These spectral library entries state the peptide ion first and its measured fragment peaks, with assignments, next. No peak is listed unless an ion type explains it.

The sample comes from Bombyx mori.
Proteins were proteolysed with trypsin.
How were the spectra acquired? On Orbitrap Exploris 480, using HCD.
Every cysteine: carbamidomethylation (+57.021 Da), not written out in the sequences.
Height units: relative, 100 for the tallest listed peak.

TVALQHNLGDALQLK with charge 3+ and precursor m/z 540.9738
173.129:100 (a2)
201.124:21 (b2)
260.197:13 (y2)
971.556:8 (y9)
710.901:8 (y13^2)
744.430:8 (y7)
554.812:6 (y10^2)
572.385:5 (y5)
610.332:5 (y11-NH3^2)
1108.622:5 (y10)
857.516:4 (y8)
609.835:4 (y11-H2O^2)
Probability: 99%

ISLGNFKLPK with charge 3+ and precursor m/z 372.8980
173.129:100 (a2)
244.166:31 (y2)
120.081:27 (F immonium)
803.479:27 (y7)
129.102:25 (y1-H2O)
201.124:20 (b2)
147.113:16 (y1)
402.244:11 (y7^2)
130.087:9 (y1-NH3)
357.252:9 (y3)
226.155:8 (y2-H2O)
458.786:7 (y8^2)
276.171:7 (FK internal)
632.421:6 (y5)
502.307:5 (y9^2)
447.235:5 (GNFK internal)
172.073:5 (GN internal)
760.437:4 (b7)
503.302:4 (NFKL internal)
319.140:4 (GNF internal)
746.461:4 (y6)
171.114:3 (LG internal)
389.256:3 (FKL internal)
786.451:3 (y7-NH3)
285.157:3 (LGN internal)
Probability: 99%

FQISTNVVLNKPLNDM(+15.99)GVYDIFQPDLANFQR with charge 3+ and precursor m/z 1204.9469
276.135:100 (b2)
960.494:99 (y8)
1235.623:39 (y10)
748.413:28 (y6)
1088.553:24 (y9)
1626.800:22 (y13)
259.109:17 (b2-NH3)
389.220:16 (b3)
1463.733:16 (y12)
1348.706:15 (y11)
402.200:11 (STNV internal)
635.329:11 (y5)
790.413:11 (b7)
564.292:10 (y4)
2370.133:9 (y20 iso1)
2369.128:6 (y20)
889.488:5 (b8)
450.250:5 (y3)
773.389:5 (b7-NH3)
2305.137:5 (y20-CH4SO)
863.443:5 (y7)
1782.895:5 (y15)
303.178:5 (y2)
943.470:5 (y8-NH3)
1070.552:5 (y9-H2O)
872.455:4 (b8-NH3)
535.774:4 (y9-H2O^2)
440.216:4 (PLND internal)
315.167:4 (TNV internal)
Probability: 99%

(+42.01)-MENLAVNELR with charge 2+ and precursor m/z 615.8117
701.396:100 (y6)
175.119:66 (y1)
630.359:54 (y5)
244.093:36 (EN internal)
174.059:30 (b1)
814.476:29 (y7)
531.292:29 (y4)
146.064:25 (a1)
417.144:23 (b3)
928.526:22 (y8)
226.083:22 (EN-H2O internal)
288.204:21 (y2)
271.177:21 (y2-NH3)
303.102:20 (b2)
530.230:12 (b4)
1040.545:11 (y9-NH3)
1057.566:9 (y9)
200.140:9 (NL-CO internal)
158.093:8 (y1-NH3)
228.135:7 (NL internal)
911.498:7 (y8-NH3)
216.099:7 (EN-CO internal)
Probability: 99%

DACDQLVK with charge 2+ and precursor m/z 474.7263
129.103:100 (y1-H2O)
159.077:98 (a2)
147.113:79 (y1)
762.380:47 (y6)
130.087:45 (y1-NH3)
133.043:32 (C(cam) immonium)
404.124:29 (CDQ internal)
602.353:25 (y5)
187.072:23 (b2)
517.210:19 (CDQL internal)
246.182:17 (y2)
101.071:14 (Q immonium)
357.177:11 (DQL internal)
Probability: 98%

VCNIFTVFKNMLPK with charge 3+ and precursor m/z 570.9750
244.166:100 (y2)
200.140:45 (NI-CO internal)
275.082:42 (CN internal)
388.167:25 (CNI internal)
260.107:25 (b2)
877.499:25 (y7)
1224.689:21 (y10)
1077.606:21 (y9)
221.129:19 (FT-CO internal)
228.135:19 (NI internal)
226.156:17 (y2-H2O)
612.846:15 (y10^2)
232.112:14 (a2)
730.431:13 (y6)
359.175:10 (NML internal)
976.572:10 (y8)
249.125:9 (FT internal)
276.171:9 (FK internal)
374.151:8 (b3)
539.314:7 (y9^2)
357.250:6 (y3)
Probability: 99%